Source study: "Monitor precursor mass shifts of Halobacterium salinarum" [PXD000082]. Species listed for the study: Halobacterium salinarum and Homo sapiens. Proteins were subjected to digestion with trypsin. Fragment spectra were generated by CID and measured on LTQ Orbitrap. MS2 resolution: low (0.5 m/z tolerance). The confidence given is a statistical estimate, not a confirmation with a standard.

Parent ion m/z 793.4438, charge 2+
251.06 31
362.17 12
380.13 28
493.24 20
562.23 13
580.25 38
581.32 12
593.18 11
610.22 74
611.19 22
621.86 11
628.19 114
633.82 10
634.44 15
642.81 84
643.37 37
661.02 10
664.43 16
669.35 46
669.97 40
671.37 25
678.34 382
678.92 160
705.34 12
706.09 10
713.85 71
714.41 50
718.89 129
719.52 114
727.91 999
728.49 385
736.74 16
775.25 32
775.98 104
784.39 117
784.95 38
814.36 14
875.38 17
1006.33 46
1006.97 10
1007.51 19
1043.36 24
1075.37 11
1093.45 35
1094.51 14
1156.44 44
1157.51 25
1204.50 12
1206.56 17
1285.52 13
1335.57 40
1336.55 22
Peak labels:
  671.37 y6
  1006.33 y9 +PHT
  1093.45 y10 +S
  1335.57 y12 +EL
  251.06 b2 +LH
  380.13 b3 +E
  580.25 b5 +LS
  1043.36 b9
  1156.44 b10 +I
  642.81 b11(2+) +Q
  678.34 b12(2+) +A
  718.89 b13-H2O(2+)
  727.91 b13(2+) or y13-H2O(2+)
  784.39 parent-H2O(2+)
  581.32 b5 iso1
  1094.51 y10 iso1
  1157.51 b10 iso1
  1336.55 y12 iso1
Call: LHELSPHTQIQAVL
Posterior probability: 90%
Modified residues: none; Elemental formula: C71H116N20O21; Error: +6.7 ppm; Bond coverage: 9 of 13; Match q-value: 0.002; From protein: Arginine deiminase (arcA, B0R9X5); Position in protein: 122-135; Specificity: one end was not made by the enzyme